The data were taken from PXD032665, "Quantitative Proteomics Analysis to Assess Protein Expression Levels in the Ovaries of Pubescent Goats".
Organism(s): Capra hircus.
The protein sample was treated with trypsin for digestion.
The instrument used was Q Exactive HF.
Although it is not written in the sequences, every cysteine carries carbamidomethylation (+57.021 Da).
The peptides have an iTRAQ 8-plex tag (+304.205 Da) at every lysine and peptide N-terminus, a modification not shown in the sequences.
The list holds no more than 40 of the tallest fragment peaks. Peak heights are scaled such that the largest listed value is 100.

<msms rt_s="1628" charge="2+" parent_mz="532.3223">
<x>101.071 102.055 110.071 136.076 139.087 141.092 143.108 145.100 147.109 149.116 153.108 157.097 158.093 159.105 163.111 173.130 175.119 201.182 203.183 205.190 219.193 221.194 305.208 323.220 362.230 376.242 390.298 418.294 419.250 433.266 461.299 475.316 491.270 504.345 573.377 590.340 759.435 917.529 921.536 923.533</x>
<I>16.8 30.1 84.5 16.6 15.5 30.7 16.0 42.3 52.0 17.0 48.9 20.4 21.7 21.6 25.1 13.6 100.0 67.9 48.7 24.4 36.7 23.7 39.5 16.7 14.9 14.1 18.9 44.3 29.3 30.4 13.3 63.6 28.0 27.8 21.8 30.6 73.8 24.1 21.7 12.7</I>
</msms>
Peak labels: 175.119 y1, 305.208 intact tag, 590.340 b3, 102.055 immonium E, 491.270 b2, 573.377 y5, 158.093 y1-NH3, 362.230 b1
Best hit: GEVVTVR
Match probability: 80%
Lower-ranked matches: other (prob. 20%)